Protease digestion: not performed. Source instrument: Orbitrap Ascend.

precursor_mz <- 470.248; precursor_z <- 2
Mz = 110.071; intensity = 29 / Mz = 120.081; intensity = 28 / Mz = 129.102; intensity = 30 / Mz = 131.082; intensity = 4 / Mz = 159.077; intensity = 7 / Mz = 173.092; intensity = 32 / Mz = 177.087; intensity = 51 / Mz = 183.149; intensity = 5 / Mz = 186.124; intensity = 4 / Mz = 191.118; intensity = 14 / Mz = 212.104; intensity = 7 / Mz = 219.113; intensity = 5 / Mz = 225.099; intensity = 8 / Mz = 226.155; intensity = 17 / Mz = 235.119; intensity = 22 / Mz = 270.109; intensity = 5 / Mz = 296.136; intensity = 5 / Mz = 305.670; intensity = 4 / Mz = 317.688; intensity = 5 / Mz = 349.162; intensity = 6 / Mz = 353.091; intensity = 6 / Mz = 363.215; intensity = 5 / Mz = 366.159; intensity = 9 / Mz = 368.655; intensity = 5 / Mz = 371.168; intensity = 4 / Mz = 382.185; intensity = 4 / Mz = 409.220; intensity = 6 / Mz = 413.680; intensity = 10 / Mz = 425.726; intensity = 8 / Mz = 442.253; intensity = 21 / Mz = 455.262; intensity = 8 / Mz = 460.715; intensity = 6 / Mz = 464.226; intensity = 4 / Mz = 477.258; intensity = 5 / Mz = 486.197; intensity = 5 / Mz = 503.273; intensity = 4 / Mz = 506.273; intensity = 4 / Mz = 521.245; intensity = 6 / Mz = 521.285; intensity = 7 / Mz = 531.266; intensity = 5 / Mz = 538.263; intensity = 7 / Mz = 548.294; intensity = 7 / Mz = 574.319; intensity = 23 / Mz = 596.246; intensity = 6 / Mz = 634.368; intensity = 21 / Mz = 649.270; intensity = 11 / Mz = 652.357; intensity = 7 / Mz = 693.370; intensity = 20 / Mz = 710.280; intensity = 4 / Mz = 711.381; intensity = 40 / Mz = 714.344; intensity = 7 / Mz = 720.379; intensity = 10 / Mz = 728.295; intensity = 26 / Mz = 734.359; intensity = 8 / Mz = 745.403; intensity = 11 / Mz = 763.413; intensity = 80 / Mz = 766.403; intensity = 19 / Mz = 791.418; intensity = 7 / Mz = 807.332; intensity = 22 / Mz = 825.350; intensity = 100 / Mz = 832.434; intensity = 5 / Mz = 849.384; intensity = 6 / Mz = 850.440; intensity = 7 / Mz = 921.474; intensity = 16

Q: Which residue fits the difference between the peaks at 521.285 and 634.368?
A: The gap is 113.083, which matches leucine or isoleucine (L/I), residue mass 113.084.

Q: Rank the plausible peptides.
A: KPHSALESA
ID confidence: high
Other contenders: none found

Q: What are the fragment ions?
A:
immonium H	110.07
y2-H2O	159.08
y2	177.09
b2	226.16
HSA internal	296.14
b6++	317.69
b3	363.22
HSAL internal	409.22
b8++	425.73
b5-H2O	503.27
PHSAL internal	506.27
b5	521.29
b6	634.37
y7	714.34
b7-H2O	745.40
b7	763.41
b8-H2O	832.43
b8	850.44
Likely co-fragmented peptide: LPNQDGHSA (2+), giving y4 371.17, y5 486.20, y7 728.30, y8 825.35, b8 849.38